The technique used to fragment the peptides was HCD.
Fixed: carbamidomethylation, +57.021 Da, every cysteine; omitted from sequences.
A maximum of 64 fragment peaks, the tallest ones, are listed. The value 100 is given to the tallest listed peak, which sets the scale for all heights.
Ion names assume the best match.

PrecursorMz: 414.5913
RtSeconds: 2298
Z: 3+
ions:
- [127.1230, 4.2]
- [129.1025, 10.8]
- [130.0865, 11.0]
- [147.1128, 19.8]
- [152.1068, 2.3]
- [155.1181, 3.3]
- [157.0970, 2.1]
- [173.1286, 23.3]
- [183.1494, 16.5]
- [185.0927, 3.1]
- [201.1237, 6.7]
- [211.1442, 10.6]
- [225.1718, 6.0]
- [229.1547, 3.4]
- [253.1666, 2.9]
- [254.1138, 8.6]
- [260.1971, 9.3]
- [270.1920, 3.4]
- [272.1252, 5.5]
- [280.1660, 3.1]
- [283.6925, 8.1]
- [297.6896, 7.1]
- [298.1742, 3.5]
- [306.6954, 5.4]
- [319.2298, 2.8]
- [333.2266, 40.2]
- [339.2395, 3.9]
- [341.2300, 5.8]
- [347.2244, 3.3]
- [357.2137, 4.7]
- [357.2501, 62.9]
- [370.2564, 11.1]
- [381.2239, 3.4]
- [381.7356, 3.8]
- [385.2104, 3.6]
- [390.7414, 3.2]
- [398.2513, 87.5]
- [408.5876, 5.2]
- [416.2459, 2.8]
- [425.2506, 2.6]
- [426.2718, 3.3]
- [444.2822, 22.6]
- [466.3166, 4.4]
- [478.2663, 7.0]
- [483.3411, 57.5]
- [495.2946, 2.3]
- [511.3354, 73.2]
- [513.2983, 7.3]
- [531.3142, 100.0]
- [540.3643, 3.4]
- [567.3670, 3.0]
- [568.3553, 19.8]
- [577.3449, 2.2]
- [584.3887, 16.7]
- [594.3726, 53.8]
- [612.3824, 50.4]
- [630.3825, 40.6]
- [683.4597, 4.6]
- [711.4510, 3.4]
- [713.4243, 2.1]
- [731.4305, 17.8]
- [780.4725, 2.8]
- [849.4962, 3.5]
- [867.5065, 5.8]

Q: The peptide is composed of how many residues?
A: 12 residues.

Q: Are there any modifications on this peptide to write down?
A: None.

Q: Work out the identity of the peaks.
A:
147.1128  y1+ +K
260.1971  y2+ +L
357.2501  y3+ +P
444.2822  y4+ +S
531.3142  y5+ +S
630.3825  y6+ +V
731.4305  y7+ +T
270.1920  b2+ +RL
341.2300  b3+ +A
398.2513  b4+ +G
511.3354  b5+ +L
612.3824  b6+ +T
306.6954  b6++
711.4510  b7+ +V
129.1025  y1-H2O+
130.0865  y1-NH3+
339.2395  y3-H2O+
426.2718  y4-H2O+
513.2983  y5-H2O+
713.4243  y7-H2O+
357.2137  y7-H2O++
253.1666  b2-NH3+
381.2239  b4-NH3+
594.3726  b6-H2O+
297.6896  b6-H2O++
347.2244  b7-H2O++
780.4725  b8-H2O+
390.7414  b8-H2O++
867.5065  b9-H2O+
370.2564  a4+
483.3411  a5+
584.3887  a6+
683.4597  a7+
408.5876  p-H2O+++
157.0970  internal SP-CO
173.1286  internal TV-CO
183.1494  internal PL-CO
185.0927  internal SP
201.1237  internal TV
211.1442  internal PL
254.1138  internal SSP-H2O
272.1252  internal SSP
280.1660  internal SPL-H2O
298.1742  internal SPL
385.2104  internal SSPL

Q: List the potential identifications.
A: RLAGLTVSSPLK - high, 99%

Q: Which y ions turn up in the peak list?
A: y1, y2, y3, y4, y5, y6 and y7.

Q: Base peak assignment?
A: The ion y5+ gives the peak at m/z 531.3142; it corresponds to the last 5 residues (SSPLK), charge 1+.

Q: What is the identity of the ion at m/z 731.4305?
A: m/z 731.4305, ion y7+, the last 7 residues (TVSSPLK), charge 1+.